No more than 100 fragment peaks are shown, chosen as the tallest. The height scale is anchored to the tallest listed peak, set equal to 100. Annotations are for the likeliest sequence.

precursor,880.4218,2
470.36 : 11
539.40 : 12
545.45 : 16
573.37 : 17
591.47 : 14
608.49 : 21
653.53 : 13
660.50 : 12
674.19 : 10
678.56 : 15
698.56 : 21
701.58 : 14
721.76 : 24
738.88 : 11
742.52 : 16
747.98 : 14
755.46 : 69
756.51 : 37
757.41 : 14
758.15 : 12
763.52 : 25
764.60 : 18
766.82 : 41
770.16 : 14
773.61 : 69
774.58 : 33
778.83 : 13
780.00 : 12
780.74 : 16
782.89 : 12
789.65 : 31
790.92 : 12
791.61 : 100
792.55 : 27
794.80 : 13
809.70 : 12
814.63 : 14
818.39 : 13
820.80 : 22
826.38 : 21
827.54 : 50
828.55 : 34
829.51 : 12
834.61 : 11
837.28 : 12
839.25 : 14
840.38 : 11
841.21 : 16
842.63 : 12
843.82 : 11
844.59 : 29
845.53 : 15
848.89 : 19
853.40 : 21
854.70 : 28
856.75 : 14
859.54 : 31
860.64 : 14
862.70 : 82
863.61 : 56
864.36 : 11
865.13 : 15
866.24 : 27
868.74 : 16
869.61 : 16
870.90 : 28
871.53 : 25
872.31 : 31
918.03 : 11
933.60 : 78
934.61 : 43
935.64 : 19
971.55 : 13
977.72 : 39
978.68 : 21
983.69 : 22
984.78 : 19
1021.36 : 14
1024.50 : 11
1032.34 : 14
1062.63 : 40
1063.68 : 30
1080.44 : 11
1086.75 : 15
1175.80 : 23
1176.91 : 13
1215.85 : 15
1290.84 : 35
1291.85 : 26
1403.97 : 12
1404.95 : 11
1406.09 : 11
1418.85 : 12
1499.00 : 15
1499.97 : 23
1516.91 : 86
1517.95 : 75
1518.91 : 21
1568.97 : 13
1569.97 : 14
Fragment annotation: b4 (470.36), y5 (545.45), b6 (698.56), y14++ (766.82), y7 (789.65), b7-H2O (809.70), b7 (827.54), b7 13C (828.55), prec-H2O++ (871.53), y9 (933.60), y9 13C (934.61), b9 (971.55), y10 (1062.63), y10 13C (1063.68), b10 (1086.75), y11 (1175.80), y11 13C (1176.91), b11 (1215.85), y12 (1290.84), y12 13C (1291.85), y13 (1403.97), y13 13C (1404.95), b14 (1516.91), b14 13C (1517.95)
Call: DLQLDLEGSDESDVPK (0.90)
PTMs: none; Elemental formula: C73H118N18O32; Error: +7.4 ppm; Share of listed intensity explained: 32%; Measured neutral mass: 1758.829 Da

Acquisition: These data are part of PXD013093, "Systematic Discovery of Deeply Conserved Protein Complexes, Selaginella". The sample comes from Selaginella moellendorffii. Experimental condition: run type: fraction series; material: green tissue; extract: native protein extract, size exclusion chromatography; fraction: SEC fraction 05. Protease: trypsin. Data acquired on Orbitrap Fusion Lumos. Fragment tolerance: 0.5 m/z.